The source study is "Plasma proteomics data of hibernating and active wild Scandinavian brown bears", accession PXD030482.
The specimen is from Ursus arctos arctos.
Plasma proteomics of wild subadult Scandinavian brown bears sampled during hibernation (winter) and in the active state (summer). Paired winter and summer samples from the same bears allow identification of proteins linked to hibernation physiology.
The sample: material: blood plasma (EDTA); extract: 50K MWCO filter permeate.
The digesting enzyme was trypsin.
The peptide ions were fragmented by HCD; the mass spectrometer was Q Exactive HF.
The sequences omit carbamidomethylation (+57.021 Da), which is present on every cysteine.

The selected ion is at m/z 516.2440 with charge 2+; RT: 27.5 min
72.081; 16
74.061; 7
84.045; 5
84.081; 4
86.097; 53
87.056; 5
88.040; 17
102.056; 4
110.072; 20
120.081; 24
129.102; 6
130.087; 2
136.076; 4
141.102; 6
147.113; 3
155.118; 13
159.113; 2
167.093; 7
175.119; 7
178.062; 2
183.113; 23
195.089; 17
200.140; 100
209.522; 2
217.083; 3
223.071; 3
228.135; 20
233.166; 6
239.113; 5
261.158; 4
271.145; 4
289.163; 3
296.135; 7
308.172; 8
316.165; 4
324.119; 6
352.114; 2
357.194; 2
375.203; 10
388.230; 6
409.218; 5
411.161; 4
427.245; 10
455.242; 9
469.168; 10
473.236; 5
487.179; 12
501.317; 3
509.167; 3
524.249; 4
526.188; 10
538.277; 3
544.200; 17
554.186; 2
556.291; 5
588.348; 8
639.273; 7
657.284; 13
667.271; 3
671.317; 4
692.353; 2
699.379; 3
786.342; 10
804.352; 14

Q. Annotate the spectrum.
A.
m/z 487.179: y_4
m/z 544.200: y_5 +G
m/z 657.284: y_6 +L
m/z 804.352: y_7 +F
m/z 228.135: b_2 +NL
m/z 375.203: b_3 +F
m/z 469.168: y_4-H2O
m/z 526.188: y_5-H2O
m/z 639.273: y_6-H2O
m/z 786.342: y_7-H2O
m/z 357.194: b_3-H2O
m/z 87.056: a_1
m/z 200.140: a_2
m/z 167.093: internal GH-CO
m/z 195.089: internal GH
m/z 217.083: internal TD
m/z 233.166: internal LF-CO
m/z 239.113: internal HT
m/z 261.158: internal LF
m/z 296.135: internal GHT
m/z 308.172: internal LGH
m/z 409.218: internal LGHT
m/z 411.161: internal GHTD
m/z 455.242: internal FLGH
m/z 74.061: immonium T
m/z 86.097: immonium L/I
m/z 88.040: immonium D
m/z 110.072: immonium H
m/z 120.081: immonium F

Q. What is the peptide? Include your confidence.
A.
1. NLFLGHTDD	0.98

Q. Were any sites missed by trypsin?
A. No missed cleavages.

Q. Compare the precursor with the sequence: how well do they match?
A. The calculated value is m/z 516.2433, and the resulting error is +1.4 ppm.